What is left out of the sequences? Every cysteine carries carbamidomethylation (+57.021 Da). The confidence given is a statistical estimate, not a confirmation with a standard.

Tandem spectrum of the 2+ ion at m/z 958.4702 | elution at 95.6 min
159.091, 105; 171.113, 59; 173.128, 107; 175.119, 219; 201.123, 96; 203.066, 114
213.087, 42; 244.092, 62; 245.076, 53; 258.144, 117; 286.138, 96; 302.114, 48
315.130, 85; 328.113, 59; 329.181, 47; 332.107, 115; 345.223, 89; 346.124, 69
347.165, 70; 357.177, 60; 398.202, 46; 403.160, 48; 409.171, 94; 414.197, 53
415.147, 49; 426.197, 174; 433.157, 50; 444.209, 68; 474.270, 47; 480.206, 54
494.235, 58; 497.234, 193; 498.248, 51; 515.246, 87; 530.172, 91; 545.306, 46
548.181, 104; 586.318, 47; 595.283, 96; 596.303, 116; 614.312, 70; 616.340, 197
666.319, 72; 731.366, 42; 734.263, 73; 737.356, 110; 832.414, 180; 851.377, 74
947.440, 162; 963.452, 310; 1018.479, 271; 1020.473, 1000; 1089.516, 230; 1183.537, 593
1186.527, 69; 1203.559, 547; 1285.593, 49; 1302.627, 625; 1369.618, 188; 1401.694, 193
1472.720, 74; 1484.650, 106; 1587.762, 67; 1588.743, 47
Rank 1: SLGADAVVNAADTDAAEAVR
ID confidence: 0.99
Modified residues: none
Calculated mass: 1914.9283 Da
Bonds covered: 17 of 19
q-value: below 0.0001
Source protein: Alcohol dehydrogenase, zinc-containing (SPO1889, Q5LS79)
Residues: 207-226
Peak labels:
159.091, 105 "?"; 171.113, 59 "internal LG"; 173.128, 107 "a2"; 175.119, 219 "y1"; 201.123, 96 "b2"; 203.066, 114 "?"
213.087, 42 "?"; 244.092, 62 "internal GAD"; 245.076, 53 "?"; 258.144, 117 "b3"; 286.138, 96 "internal DAV"; 302.114, 48 "?"
315.130, 85 "internal GADA"; 328.113, 59 "?"; 329.181, 47 "b4"; 332.107, 115 "?"; 345.223, 89 "y3"; 346.124, 69 "?"
347.165, 70 "?"; 357.177, 60 "internal LGAD"; 398.202, 46 "?"; 403.160, 48 "?"; 409.171, 94 "?"; 414.197, 53 "?"
415.147, 49 "?"; 426.197, 174 "b5-H2O"; 433.157, 50 "?"; 444.209, 68 "b5"; 474.270, 47 "y4"; 480.206, 54 "?"
494.235, 58 "?"; 497.234, 193 "b6-H2O"; 498.248, 51 "?"; 515.246, 87 "b6"; 530.172, 91 "?"; 545.306, 46 "y5"
548.181, 104 "?"; 586.318, 47 "a7"; 595.283, 96 "?"; 596.303, 116 "b7-H2O"; 614.312, 70 "b7"; 616.340, 197 "y6"
666.319, 72 "?"; 731.366, 42 "y7"; 734.263, 73 "?"; 737.356, 110 "?"; 832.414, 180 "y8"; 851.377, 74 "?"
947.440, 162 "y9"; 963.452, 310 "?"; 1018.479, 271 "y10"; 1020.473, 1000 "?"; 1089.516, 230 "y11"; 1183.537, 593 "?"
1186.527, 69 "y12-NH3"; 1203.559, 547 "y12"; 1285.593, 49 "y13-NH3"; 1302.627, 625 "y13"; 1369.618, 188 "?"; 1401.694, 193 "y14"
1472.720, 74 "y15"; 1484.650, 106 "?"; 1587.762, 67 "y16"; 1588.743, 47 "?"
Likely co-fragmented peptide: SDETDWYGPEAATFGDR [z=2] - 203.066 is b2, 332.107 is b3, 347.165 is y3, 433.157 is b4, 494.235 is y4, 548.181 is b5, 595.283 is y5, 666.319 is y6, 734.263 is b6, 737.356 is y7, 963.452 is y9, 1020.473 is y10, 1183.537 is y11, 1369.618 is y12, 1484.650 is y13

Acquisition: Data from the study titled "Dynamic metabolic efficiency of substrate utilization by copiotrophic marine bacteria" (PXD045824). The study's record names Alteromonas macleodii and Ruegeria pomeroyi DSS-3. Experimental condition: strain: DSS-3; material: cells; medium: acetate. Proteins were proteolysed with trypsin. The measurements were made on Orbitrap Fusion.